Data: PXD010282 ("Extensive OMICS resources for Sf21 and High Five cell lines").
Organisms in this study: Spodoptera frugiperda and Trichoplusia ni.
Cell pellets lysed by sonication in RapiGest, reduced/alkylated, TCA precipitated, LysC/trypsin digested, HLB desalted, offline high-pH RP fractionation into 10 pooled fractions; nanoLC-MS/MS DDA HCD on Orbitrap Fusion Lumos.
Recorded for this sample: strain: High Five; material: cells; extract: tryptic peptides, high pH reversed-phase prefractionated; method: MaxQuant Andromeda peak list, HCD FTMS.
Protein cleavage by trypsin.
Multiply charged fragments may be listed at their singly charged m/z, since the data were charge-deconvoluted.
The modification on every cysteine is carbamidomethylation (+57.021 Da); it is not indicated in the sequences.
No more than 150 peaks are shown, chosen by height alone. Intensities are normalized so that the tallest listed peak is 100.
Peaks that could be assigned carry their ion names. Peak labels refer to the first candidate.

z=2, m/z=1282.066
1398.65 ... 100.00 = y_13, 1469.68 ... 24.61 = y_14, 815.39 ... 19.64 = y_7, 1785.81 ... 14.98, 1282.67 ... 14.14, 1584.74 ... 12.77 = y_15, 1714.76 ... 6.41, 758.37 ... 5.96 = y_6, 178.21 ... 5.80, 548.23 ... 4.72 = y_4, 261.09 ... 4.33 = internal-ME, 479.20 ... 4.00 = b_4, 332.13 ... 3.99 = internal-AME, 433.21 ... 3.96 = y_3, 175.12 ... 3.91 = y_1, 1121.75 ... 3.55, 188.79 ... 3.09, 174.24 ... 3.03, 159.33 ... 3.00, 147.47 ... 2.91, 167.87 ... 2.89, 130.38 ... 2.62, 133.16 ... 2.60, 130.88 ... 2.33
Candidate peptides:
1. FAMEATQAEDAPGNSEVGPLDEER - probable
PTMs: none
Formula: C106H163N29O43S
Cleavages seen: 9 of 23
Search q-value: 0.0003
Source protein: Hsp70-binding protein 1 (LOC113495605, A0A7E5VPK9)
Organism: Trichoplusia ni
Order taken from the database: F1-E4, A5-E9, P12-V17, P19-L20